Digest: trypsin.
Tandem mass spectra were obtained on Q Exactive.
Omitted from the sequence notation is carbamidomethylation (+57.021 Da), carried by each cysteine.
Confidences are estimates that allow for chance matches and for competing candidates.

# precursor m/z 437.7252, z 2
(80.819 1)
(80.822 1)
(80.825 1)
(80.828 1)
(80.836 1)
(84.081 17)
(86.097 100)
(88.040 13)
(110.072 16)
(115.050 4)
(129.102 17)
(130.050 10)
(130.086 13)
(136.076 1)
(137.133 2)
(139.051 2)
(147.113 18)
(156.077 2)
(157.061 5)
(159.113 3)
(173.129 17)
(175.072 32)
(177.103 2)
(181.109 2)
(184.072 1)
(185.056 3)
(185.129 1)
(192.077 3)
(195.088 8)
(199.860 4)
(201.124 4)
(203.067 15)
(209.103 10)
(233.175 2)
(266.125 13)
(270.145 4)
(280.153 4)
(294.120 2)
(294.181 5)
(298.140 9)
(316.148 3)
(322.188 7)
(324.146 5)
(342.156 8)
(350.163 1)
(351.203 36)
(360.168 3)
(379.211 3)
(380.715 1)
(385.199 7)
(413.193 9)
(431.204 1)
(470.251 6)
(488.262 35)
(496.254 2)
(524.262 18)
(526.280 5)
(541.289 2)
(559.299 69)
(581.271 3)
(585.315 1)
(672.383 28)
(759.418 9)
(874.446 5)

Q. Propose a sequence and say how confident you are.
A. DSIAHGFK 99%

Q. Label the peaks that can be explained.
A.
imm K-NH3	84.081
imm L/I	86.097
a1	88.040
imm H	110.072
y1-H2O	129.102
y1-NH3	130.086
y1	147.113
int. SI-CO	173.129
a2	175.072
int. AH-CO	181.109
b2-H2O	185.056
int. IA	185.129
int. HG	195.088
int. SI	201.124
b2	203.067
int. AH	209.103
int. AHG	266.125
y5++	280.153
y2	294.181
b3-H2O	298.140
b3	316.148
int. IAH	322.188
int. HGF	342.156
y3	351.203
int. IAHG	379.211
int. AHGF	413.193
y4-H2O	470.251
y4	488.262
y5	559.299
b6	581.271
y6	672.383
y7	759.418
p	874.446

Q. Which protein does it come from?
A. Major surface protein (FUT82_13720, A0AAE6IVI7, Treponema phagedenis), residues 92 to 99; the same sequence is also encoded elsewhere (other genes: 1).